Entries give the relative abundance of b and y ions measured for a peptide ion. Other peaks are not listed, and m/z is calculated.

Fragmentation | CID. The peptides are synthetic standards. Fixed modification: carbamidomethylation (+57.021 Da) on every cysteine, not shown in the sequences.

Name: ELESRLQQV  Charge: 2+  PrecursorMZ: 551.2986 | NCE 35
243.134 9 <b2>
246.145 38 <y2>
364.701 4 <b6(2+)>
372.177 5 <b3>
374.203 15 <y3>
428.730 8 <b7(2+)>
430.235 6 <y7(2+)>
459.209 3 <b4>
486.777 4 <y8(2+)>
487.287 18 <y4>
492.759 100 <b8(2+)>
615.310 11 <b5>
643.389 5 <y5>
728.394 22 <b6>
730.421 19 <y6>
856.452 54 <b7>
859.463 24 <y7>
984.511 3 <b8>

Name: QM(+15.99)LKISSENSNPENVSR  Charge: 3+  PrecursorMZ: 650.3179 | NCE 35
259.144 1 <b4(2+)>
262.151 4 <y2>
276.101 1 <b2>
302.656 1 <y5(2+)>
351.182 21 <y6(2+)>
359.202 3 <b6(2+)>
361.219 3 <y3>
389.185 2 <b3>
402.718 2 <b7(2+)>
408.204 5 <y7(2+)>
451.720 1 <y8(2+)>
467.239 3 <b8(2+)>
475.262 11 <y4>
508.741 2 <y9(2+)>
517.280 2 <b4>
524.261 2 <b9(2+)>
567.777 5 <b10(2+)>
604.305 7 <y5>
616.779 12 <y11(2+)>
624.798 15 <b11(2+)>
701.358 100 <y6>
717.396 2 <b6>
780.884 1 <y14(2+)>
815.401 12 <y7>
837.426 9 <y15(2+)>
844.401 4 <b15(2+)>
902.433 7 <y8>
910.944 1 <y16(2+)>
933.471 1 <b8>
1016.476 2 <y9>
1047.514 1 <b9>
1134.546 1 <b10>
1232.550 3 <y11>
1248.589 3 <b11>

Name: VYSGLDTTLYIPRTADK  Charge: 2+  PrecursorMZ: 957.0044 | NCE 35
434.225 2 <y4>
520.277 3 <b5>
589.332 1 <y10(2+)>
590.326 4 <y5>
635.304 6 <b6>
639.856 3 <y11(2+)>
687.378 100 <y6>
697.370 4 <y12(2+)>
736.351 3 <b7>
753.912 2 <y13(2+)>
782.422 13 <y14(2+)>
800.462 40 <y7>
826.438 35 <b15(2+)>
837.399 3 <b8>
883.952 3 <b16(2+)>
907.470 10 <y16(2+)>
963.526 25 <y8>
1076.610 21 <y9>
1113.546 10 <b10>
1177.658 17 <y10>
1226.630 12 <b11>
1278.705 27 <y11>
1393.732 16 <y12>
1479.784 1 <b13>
1506.816 2 <y13>
1563.838 3 <y14>
1650.870 4 <y15>
1651.869 6 <b15>
1766.896 5 <b16>

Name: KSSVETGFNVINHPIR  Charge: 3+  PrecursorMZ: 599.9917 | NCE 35
175.119 2 <y1>
216.134 2 <b2>
261.661 2 <y4(2+)>
318.682 5 <y5(2+)>
375.224 6 <y6(2+)>
385.256 31 <y3>
402.235 2 <b4>
418.711 1 <b8(2+)>
424.759 4 <y7(2+)>
475.733 6 <b9(2+)>
481.780 7 <y8(2+)>
522.315 35 <y4>
525.267 14 <b10(2+)>
531.277 5 <b5>
555.314 3 <y9(2+)>
581.809 4 <b11(2+)>
583.825 12 <y10(2+)>
632.325 2 <b6>
634.349 15 <y11(2+)>
636.358 41 <y5>
638.830 5 <b12(2+)>
689.346 9 <b7>
698.870 15 <y12(2+)>
707.360 14 <b13(2+)>
748.404 9 <y13(2+)>
749.442 34 <y6>
755.886 2 <b14(2+)>
791.920 70 <y14(2+)>
812.428 8 <b15(2+)>
835.436 100 <y15(2+)>
836.415 30 <b8>
848.510 7 <y7>
950.458 15 <b9>
962.553 4 <y8>
1049.526 14 <b10>
1109.621 1 <y9>
1162.610 2 <b11>
1166.643 2 <y10>
1267.691 1 <y11>
1276.653 3 <b12>

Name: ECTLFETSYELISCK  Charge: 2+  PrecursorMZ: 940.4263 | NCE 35
290.081 2 <b2>
307.143 6 <y2>
391.128 5 <b3>
394.175 86 <y3>
504.212 5 <b4>
507.260 29 <y4>
615.290 3 <y10(2+)>
620.344 27 <y5>
651.281 14 <b5>
688.824 1 <y11(2+)>
745.366 2 <y12(2+)>
749.386 30 <y6>
780.323 12 <b6>
795.890 2 <y13(2+)>
875.905 3 <y14(2+)>
881.371 9 <b7>
912.450 41 <y7>
968.403 5 <b8>
999.482 51 <y8>
1100.529 80 <y9>
1131.466 7 <b9>
1229.572 100 <y10>
1260.509 9 <b10>
1373.593 15 <b11>
1376.640 79 <y11>
1486.677 37 <b12>
1489.724 11 <y12>
1573.709 4 <b13>
1590.772 12 <y13>

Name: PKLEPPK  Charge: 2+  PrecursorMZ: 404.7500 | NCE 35
147.113 8 <y1>
226.155 35 <b2>
234.644 60 <b4(2+)>
244.166 7 <y2>
283.171 1 <b5(2+)>
292.176 2 <y5(2+)>
331.697 8 <b6(2+)>
339.239 11 <b3>
341.218 88 <y3>
356.224 24 <y6(2+)>
468.282 100 <b4>
470.261 9 <y4>
565.334 7 <b5>
583.345 80 <y5>
662.387 5 <b6>
711.440 10 <y6>

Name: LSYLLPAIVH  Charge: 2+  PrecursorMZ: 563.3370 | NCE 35
201.123 3 <b2>
364.187 10 <b3>
439.266 2 <y4>
463.279 20 <y8(2+)>
477.271 26 <b4>
506.795 7 <y9(2+)>
536.319 100 <y5>
590.355 38 <b5>
649.403 40 <y6>
762.487 17 <y7>
925.551 11 <y8>
1012.583 2 <y9>